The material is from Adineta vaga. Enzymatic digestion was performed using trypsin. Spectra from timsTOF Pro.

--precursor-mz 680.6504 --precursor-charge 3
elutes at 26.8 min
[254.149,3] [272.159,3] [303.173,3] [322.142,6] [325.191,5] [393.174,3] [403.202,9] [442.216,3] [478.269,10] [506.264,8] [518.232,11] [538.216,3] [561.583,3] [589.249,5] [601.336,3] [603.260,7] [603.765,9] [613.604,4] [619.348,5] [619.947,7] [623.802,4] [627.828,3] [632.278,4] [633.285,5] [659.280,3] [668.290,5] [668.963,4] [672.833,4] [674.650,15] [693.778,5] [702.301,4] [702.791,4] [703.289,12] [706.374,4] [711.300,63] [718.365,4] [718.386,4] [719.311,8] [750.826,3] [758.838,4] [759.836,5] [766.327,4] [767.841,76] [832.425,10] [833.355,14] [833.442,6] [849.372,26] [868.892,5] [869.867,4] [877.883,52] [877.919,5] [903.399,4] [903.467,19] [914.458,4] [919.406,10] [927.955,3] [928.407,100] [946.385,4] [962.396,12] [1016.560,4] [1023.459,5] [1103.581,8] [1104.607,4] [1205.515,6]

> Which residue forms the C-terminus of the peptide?
Arginine, symbol R.

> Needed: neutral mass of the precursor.
(m/z − 1.00728) × 3 = 2038.929 Da.

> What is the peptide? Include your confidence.
AITGYLSEDKENSNDNNR (confidence 99%)

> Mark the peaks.
y3+ +NNR 403.20 | y4+ +D 518.23 | y5+ +N 632.28 | y6+ +S 719.31 | y7+ +N 833.36 | y8+ +E 962.40 | y10+ +DK 1205.52 | y10++ 603.26 | y12++ +SE 711.30 | y13++ +L 767.84 | y14++ +Y 849.37 | y15++ +G 877.88 | y16++ +T 928.41 | b5+ 506.26 | b6+ +L 619.35 | b7+ +S 706.37 | y11-NH3++ 659.28 | y12-H2O++ 702.30 | y12-NH3++ 702.79 | y13-H2O++ 758.84 | y15-H2O++ 868.89 | y16-H2O++ 919.41 | b4-H2O+ 325.19 | b6-H2O+ 601.34 | a5+ 478.27 | p-H2O+++ 674.65 | internal ITG-H2O 254.15 | internal ITG 272.16 | internal TGY 322.14 | y10++ iso1 603.77

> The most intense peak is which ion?
The ion y16++ gives the peak at m/z 928.407; it corresponds to the last 16 residues (TGYLSEDKENSNDNNR), charge 2+.

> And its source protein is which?
Urease (EDS130_LOCUS11544, A0A814BWJ3, Adineta ricciae), residues 629 to 646.

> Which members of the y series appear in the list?
y3, y4, y5, y6, y7, y8, y10, y12, y13, y14, y15 and y16.

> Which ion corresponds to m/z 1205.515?
Assignment for m/z 1205.515: y10+, i.e. the last 10 residues (DKENSNDNNR), charge 1+.